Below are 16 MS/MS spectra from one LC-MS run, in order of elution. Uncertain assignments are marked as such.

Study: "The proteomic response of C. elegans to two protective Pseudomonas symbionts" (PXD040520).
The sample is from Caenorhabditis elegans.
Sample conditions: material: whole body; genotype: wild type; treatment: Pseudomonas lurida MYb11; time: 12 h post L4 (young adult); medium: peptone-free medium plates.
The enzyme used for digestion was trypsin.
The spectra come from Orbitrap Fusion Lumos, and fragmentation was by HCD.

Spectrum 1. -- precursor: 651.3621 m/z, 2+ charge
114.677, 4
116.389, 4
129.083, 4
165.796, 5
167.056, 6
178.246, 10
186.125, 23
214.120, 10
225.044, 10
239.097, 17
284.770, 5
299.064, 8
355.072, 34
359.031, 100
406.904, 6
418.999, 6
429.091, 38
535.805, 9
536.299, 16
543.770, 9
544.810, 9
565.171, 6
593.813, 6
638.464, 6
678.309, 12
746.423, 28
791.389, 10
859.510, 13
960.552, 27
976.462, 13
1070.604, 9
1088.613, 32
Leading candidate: NVQTISNEIKR
Conf.: 90%
Peak identities:
mz,ion
746.423,y6
859.510,y7
960.552,y8
1088.613,y9
544.810,y9++
214.120,b2
1070.604,y9-H2O
535.805,y9-H2O++
536.299,y9-NH3++
186.125,a2

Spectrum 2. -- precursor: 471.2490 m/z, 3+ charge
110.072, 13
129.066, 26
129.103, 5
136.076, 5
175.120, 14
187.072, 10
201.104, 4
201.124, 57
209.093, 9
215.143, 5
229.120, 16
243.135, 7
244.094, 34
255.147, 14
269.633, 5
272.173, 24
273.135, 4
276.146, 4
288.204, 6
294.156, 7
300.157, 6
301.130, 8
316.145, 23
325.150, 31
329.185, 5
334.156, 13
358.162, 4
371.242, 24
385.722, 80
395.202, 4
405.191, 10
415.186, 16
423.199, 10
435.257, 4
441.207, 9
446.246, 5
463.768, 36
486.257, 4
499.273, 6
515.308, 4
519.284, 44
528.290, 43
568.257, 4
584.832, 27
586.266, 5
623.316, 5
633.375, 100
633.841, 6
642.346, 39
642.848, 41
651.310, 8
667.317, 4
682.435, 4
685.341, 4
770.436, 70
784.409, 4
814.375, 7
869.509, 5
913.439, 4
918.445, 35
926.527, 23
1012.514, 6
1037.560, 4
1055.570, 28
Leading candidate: GADIEGVHYVVPR
Conf.: 99%
Peak identities:
mz,ion
175.120,y1
272.173,y2
371.242,y3
633.375,y5
770.436,y6
385.722,y6++
869.509,y7
435.257,y7++
926.527,y8
463.768,y8++
1055.570,y9
528.290,y9++
584.832,y10++
642.346,y11++
129.066,b2
244.094,b3
255.147,y2-NH3
1037.560,y9-H2O
519.284,y9-H2O++
187.072,internal AD
201.124,internal DI-CO
215.143,internal IE-CO
229.120,internal DI
243.135,internal IE
273.135,internal HY-CO
294.156,internal GVH
300.157,internal ADI
301.130,internal HY
358.162,internal DIE
415.186,internal DIEG
423.199,internal EGVH
499.273,internal VHYV
110.072,imm(H)
136.076,imm(Y)
642.848,y11++ isotope

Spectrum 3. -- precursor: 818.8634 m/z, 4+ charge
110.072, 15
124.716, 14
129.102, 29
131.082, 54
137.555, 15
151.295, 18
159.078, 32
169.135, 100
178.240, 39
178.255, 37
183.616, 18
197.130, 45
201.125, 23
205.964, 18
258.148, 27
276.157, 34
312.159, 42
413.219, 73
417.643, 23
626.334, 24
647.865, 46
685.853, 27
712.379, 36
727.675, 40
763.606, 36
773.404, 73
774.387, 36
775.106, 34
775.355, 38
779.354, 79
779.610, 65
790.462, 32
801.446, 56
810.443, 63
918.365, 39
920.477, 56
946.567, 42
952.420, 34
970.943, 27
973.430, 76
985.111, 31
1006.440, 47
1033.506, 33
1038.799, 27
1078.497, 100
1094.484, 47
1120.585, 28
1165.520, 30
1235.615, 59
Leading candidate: SAPVDEM[Oxidation]SQDQKDMESDKDSLFFNVHEK
Conf.: 80%
Lower-ranked matches: SAPVDEMSQDQKDM[Oxidation]ESDKDSLFFNVHEK (10%)
The peaks do not settle the modification site.
Peak identities (best match):
mz,ion
276.157,y2
413.219,y3
626.334,y5
773.404,y6
920.477,y7
1120.585,y9
1235.615,y10
970.943,y16++
973.430,y24+++
1006.440,y25+++
1038.799,y26+++
779.354,y26++++
159.078,b2
129.102,y1-H2O
258.148,y2-H2O
774.387,y13-H2O++
131.082,a2
312.159,internal PVD
110.072,imm(H)
779.610,y26++++ isotope

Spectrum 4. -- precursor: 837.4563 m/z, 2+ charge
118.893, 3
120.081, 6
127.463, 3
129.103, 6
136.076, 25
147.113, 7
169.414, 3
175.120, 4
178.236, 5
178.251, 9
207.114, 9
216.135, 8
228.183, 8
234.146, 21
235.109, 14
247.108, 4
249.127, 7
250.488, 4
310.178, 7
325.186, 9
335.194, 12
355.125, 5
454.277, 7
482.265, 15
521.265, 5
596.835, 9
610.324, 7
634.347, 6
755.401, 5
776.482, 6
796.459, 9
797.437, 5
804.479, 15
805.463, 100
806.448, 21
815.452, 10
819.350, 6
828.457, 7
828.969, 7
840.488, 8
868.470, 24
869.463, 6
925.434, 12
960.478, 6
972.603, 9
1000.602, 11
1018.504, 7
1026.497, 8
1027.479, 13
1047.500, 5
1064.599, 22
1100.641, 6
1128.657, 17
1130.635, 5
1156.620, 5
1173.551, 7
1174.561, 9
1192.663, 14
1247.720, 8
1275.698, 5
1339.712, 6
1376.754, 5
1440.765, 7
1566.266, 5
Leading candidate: RVPTPM[Oxidation]GLPVQFTSK
Conf.: 99%
Peak identities:
mz,ion
147.113,y1
234.146,y2
335.194,y3
482.265,y4
610.324,y5
806.448,y7
454.277,b4
755.401,b7
868.470,b8
1064.599,b10
1192.663,b11
596.835,b11++
1339.712,b12
1440.765,b13
129.103,y1-H2O
216.135,y2-H2O
804.479,b8-CH4SO
1000.602,b10-CH4SO
1128.657,b11-CH4SO
228.183,a2
805.463,p-CH4SO++
828.457,p-H2O++
325.186,internal PVQ
120.081,imm(F)

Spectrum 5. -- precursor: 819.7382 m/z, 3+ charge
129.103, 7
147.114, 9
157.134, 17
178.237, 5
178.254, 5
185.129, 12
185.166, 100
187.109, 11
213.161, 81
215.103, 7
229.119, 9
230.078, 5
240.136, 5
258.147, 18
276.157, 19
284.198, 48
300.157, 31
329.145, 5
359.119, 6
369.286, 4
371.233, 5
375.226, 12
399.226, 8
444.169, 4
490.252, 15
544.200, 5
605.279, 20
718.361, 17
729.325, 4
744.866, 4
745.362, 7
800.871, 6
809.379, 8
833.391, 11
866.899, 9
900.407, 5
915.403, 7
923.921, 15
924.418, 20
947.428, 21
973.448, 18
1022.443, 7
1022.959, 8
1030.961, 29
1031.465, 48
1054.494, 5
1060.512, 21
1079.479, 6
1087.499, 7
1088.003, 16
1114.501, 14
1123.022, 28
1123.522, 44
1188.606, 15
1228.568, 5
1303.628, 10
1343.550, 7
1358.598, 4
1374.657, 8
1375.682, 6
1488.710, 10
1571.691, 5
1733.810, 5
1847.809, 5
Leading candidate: LVAIDVNDENADKLNDIDDVEK
Conf.: 99%
Peak identities:
mz,ion
147.114,y1
276.157,y2
375.226,y3
490.252,y4
605.279,y5
718.361,y6
833.391,y7
947.428,y8
1060.512,y9
1188.606,y10
1303.628,y11
1374.657,y12
1488.710,y13
744.866,y13++
809.379,y14++
866.899,y15++
923.921,y16++
973.448,y17++
1030.961,y18++
1087.499,y19++
1123.022,y20++
213.161,b2
284.198,b3
129.103,y1-H2O
258.147,y2-H2O
800.871,y14-NH3++
915.403,y16-NH3++
1022.443,y18-NH3++
1114.501,y20-NH3++
185.166,a2
157.134,internal AI-CO
185.129,internal AI
187.109,internal DV-CO
215.103,internal DV
229.119,internal ID
230.078,internal ND
300.157,internal AID
329.145,internal DVN
359.119,internal NDE
399.226,internal VAID
444.169,internal DVND
745.362,y13++ isotope
924.418,y16++ isotope
1031.465,y18++ isotope
1088.003,y19++ isotope
1123.522,y20++ isotope

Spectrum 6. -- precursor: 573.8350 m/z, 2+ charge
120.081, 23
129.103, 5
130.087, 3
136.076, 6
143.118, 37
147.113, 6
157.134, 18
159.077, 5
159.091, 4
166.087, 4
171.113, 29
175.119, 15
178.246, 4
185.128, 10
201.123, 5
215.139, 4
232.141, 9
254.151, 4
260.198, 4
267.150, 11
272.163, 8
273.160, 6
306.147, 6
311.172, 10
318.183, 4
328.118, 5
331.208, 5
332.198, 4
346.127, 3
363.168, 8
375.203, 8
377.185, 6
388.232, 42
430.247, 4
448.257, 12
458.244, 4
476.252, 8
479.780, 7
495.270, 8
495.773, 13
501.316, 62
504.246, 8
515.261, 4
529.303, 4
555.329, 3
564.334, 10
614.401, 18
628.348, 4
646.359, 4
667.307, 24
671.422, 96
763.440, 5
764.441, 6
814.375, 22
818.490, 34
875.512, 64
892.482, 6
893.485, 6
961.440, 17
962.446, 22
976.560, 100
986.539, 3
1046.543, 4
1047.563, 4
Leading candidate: AVTGFGIIGVGR
Conf.: 99%
Peak identities:
mz,ion
175.119,y1
232.141,y2
331.208,y3
388.232,y4
501.316,y5
614.401,y6
671.422,y7
818.490,y8
875.512,y9
976.560,y10
171.113,b2
272.163,b3
476.252,b5
646.359,b7
479.780,y10-H2O++
254.151,b3-H2O
311.172,b4-H2O
458.244,b5-H2O
515.261,b6-H2O
628.348,b7-H2O
143.118,a2
448.257,a5
159.077,internal TG
201.123,internal VT
306.147,internal TGF
318.183,internal FGI
363.168,internal TGFG
375.203,internal GFGI
120.081,imm(F)

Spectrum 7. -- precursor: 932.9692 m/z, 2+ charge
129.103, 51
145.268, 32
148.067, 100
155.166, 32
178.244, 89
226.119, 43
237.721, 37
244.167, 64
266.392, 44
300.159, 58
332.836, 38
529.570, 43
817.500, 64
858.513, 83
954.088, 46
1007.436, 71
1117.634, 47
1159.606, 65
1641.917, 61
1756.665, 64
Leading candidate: GSDDKEEFVPSLFVAPK
Conf.: 60%
Peak identities:
mz,ion
244.167,y2
858.513,y8
1007.436,b9
129.103,y1-H2O

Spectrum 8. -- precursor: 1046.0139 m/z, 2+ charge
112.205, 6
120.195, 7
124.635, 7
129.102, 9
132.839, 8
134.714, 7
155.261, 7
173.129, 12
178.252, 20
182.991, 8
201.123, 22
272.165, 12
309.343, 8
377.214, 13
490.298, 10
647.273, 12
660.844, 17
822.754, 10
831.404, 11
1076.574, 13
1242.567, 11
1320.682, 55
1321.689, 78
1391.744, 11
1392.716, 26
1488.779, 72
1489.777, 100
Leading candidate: SLASDEPAPFSDEALAITTR
Conf.: 90%
Peak identities:
mz,ion
377.214,y3
490.298,y4
1076.574,y10
1320.682,y12
660.844,y12++
1391.744,y13
1488.779,y14
201.123,b2
272.165,b3
173.129,a2
647.273,internal PFSDEA
1321.689,y12 isotope
1489.777,y14 isotope

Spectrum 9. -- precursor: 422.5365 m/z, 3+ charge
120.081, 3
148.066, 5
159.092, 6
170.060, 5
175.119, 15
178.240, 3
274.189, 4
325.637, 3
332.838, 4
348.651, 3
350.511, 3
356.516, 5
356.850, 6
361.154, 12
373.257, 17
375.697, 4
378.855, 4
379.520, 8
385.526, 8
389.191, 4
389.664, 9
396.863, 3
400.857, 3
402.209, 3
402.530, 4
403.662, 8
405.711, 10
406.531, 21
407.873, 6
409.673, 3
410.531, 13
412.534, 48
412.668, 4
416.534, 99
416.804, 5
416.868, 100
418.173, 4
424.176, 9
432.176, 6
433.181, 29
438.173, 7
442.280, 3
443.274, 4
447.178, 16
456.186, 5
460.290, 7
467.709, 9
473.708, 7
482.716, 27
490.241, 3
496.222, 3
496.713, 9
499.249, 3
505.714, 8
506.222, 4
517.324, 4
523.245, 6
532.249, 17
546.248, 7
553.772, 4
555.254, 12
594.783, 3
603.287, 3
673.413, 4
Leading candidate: QFVEC[Carbamidomethyl]NDVVR
Conf.: 80%
Peak identities:
mz,ion
175.119,y1
274.189,y2
373.257,y3
416.534,p-H2O+++
416.868,p-NH3+++
120.081,imm(F)

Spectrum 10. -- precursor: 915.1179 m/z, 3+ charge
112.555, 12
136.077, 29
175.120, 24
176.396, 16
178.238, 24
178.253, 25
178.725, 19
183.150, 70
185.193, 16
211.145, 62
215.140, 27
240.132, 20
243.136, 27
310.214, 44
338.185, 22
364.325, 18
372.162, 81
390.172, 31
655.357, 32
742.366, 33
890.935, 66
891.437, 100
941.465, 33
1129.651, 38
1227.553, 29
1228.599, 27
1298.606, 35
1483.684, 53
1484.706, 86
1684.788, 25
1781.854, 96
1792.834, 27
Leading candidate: ELM[Oxidation]PIVYTPTVGQAC[Carbamidomethyl]QHFGFIYR
Conf.: 90%
Peak identities:
mz,ion
175.120,y1
338.185,y2
655.357,y5
1227.553,y9
1298.606,y10
1483.684,y12
890.935,y15++
941.465,y16++
243.136,b2
390.172,b3
372.162,b3-H2O
215.140,a2
310.214,internal PIV
136.077,imm(Y)
891.437,y15++ isotope

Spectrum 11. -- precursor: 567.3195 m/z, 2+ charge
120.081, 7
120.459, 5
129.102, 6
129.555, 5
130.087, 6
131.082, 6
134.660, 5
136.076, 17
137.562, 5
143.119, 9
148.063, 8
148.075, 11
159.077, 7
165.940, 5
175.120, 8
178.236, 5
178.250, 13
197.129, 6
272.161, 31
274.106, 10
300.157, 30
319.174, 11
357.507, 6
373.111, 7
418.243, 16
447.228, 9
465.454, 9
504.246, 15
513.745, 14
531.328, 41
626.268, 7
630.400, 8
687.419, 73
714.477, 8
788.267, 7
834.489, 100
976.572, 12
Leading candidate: [Acetyl]-SGIFGVIVSGR
Conf.: 99%
Peak identities:
mz,ion
175.120,y1
319.174,y3
418.243,y4
531.328,y5
630.400,y6
687.419,y7
834.489,y8
300.157,b3
447.228,b4
504.246,b5
159.077,a2
272.161,a3
120.081,imm(F)

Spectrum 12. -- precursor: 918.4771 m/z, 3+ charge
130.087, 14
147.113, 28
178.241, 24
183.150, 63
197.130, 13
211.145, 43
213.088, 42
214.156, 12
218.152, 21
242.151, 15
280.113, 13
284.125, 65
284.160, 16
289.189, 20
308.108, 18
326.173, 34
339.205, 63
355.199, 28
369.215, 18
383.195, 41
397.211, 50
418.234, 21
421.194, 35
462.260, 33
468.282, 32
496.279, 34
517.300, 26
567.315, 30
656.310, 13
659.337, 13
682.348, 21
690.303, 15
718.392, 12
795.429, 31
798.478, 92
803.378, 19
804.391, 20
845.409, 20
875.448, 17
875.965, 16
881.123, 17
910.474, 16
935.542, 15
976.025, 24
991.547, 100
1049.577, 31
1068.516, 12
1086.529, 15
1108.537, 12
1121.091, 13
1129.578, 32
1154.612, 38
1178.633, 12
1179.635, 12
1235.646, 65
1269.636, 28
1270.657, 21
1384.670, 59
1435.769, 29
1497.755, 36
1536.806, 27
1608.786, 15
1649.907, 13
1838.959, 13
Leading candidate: LPDAVC[Carbamidomethyl]FLSTLTSLGENHPAIVEAAK
Conf.: 99%
Peak identities:
mz,ion
147.113,y1
218.152,y2
289.189,y3
418.234,y4
517.300,y5
798.478,y8
935.542,y9
1049.577,y10
1178.633,y11
1235.646,y12
1435.769,y14
718.392,y14++
1536.806,y15
1649.907,y16
875.965,y17++
976.025,y19++
1129.578,y21++
211.145,b2
326.173,b3
397.211,b4
496.279,b5
656.310,b6
803.378,b7
130.087,y1-NH3
910.474,y18-H2O++
1086.529,b10-H2O
183.150,a2
369.215,a4
468.282,a5
213.088,internal PD
280.113,internal C[Carbamidomethyl]F-CO
284.125,internal PDA
308.108,internal C[Carbamidomethyl]F
383.195,internal PDAV
421.194,internal C[Carbamidomethyl]FL
1179.635,y11 isotope

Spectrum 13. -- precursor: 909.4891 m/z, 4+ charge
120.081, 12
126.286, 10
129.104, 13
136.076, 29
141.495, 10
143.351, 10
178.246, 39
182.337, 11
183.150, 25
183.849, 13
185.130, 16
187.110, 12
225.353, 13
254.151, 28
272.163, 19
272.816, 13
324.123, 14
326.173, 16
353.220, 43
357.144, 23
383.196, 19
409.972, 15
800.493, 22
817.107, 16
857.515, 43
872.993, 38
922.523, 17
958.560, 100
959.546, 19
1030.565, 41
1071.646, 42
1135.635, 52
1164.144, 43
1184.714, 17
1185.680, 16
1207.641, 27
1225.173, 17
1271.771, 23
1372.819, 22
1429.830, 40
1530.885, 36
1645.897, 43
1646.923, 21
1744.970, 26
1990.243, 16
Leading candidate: LASVVIDGTTYTSGPIDSIVDTGTSLLTGPTDVIKK
Conf.: 90%
Peak identities:
mz,ion
800.493,y7
857.515,y8
958.560,y9
1071.646,y10
1271.771,y12
1372.819,y13
1429.830,y14
1530.885,y15
1645.897,y16
1744.970,y17
872.993,y17++
1030.565,y20++
1135.635,y22++
1164.144,y23++
185.130,b2
272.163,b3
129.104,y1-H2O
254.151,b3-H2O
353.220,b4-H2O
187.110,internal SV
326.173,internal PID
383.196,internal GPID
136.076,imm(Y)

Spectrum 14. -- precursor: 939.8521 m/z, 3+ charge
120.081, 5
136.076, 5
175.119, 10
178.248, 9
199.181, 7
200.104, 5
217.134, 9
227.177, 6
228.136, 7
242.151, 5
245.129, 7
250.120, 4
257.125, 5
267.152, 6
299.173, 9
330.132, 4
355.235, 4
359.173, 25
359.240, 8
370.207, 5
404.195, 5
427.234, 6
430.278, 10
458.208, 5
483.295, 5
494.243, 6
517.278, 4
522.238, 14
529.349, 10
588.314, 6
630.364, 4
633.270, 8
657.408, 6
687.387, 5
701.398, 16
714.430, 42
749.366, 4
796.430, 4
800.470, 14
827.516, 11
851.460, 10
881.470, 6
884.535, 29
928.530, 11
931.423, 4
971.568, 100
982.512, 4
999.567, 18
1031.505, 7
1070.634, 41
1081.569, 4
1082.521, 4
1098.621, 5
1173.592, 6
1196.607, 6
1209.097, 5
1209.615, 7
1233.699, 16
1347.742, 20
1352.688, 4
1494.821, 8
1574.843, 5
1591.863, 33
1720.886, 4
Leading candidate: ILQQFAVQAVQPFNYVSGLGQVAALR
Conf.: 99%
Peak identities:
mz,ion
175.119,y1
359.240,y3
430.278,y4
529.349,y5
657.408,y6
714.430,y7
827.516,y8
884.535,y9
971.568,y10
1070.634,y11
1233.699,y12
1347.742,y13
1494.821,y14
1591.863,y15
796.430,y15++
227.177,b2
355.235,b3
483.295,b4
630.364,b5
701.398,b6
800.470,b7
928.530,b8
999.567,b9
1574.843,y15-NH3
851.460,y16-H2O++
199.181,a2
200.104,internal QA
217.134,internal PF-CO
228.136,internal VQ
242.151,internal LQ
245.129,internal PF
257.125,internal QQ
299.173,internal AVQ
359.173,internal PFN
370.207,internal LQQ
404.195,internal QQF
427.234,internal QAVQ
517.278,internal LQQF
522.238,internal PFNY
120.081,imm(F)
136.076,imm(Y)

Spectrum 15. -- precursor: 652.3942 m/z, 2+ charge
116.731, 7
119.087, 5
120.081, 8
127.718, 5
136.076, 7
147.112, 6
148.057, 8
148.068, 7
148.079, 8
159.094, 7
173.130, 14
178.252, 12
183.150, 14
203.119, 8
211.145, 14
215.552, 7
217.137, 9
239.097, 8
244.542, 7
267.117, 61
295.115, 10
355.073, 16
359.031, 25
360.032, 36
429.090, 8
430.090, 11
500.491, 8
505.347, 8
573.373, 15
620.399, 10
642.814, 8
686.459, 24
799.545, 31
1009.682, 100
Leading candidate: M[Oxidation]FPLLLTALLR
Conf.: 90%
Peak identities:
mz,ion
573.373,y5
686.459,y6
799.545,y7
1009.682,y9
505.347,y9++
295.115,b2
267.117,a2
620.399,p-CH4SO++
183.150,internal PL-CO
211.145,internal PL
120.081,imm(F)

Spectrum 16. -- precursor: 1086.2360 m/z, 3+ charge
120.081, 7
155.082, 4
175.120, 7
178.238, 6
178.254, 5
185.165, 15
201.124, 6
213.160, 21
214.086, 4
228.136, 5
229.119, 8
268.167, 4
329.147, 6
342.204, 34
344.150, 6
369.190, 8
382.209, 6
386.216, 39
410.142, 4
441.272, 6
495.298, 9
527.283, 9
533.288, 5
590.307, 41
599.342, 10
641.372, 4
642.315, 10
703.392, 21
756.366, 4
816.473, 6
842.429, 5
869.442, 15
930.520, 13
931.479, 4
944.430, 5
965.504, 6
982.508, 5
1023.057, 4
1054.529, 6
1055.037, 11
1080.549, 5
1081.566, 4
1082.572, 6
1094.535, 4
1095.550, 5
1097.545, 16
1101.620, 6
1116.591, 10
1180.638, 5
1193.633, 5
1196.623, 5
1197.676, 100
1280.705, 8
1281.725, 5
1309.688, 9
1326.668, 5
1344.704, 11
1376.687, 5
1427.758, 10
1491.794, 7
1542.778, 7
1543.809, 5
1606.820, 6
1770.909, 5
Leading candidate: IVEVPSGSVVDNLIDIDFM[Oxidation]PGLNLIGFPNR
Conf.: 99%
Peak identities:
mz,ion
175.120,y1
386.216,y3
533.288,y4
590.307,y5
703.392,y6
816.473,y7
930.520,y8
1197.676,y11
599.342,y11++
1344.704,y12
1491.794,y13
1606.820,y14
213.160,b2
342.204,b3
441.272,b4
1082.572,b11
1196.623,b12
369.190,y3-NH3
965.504,y17-H2O++
185.165,a2
155.082,internal PG
201.124,internal VE-CO
228.136,internal NL
229.119,internal VE
268.167,internal PGL
329.147,internal VDN
382.209,internal PGLN
410.142,internal DFM[Oxidation]
495.298,internal PGLNL
527.283,internal PSGSVV
120.081,imm(F)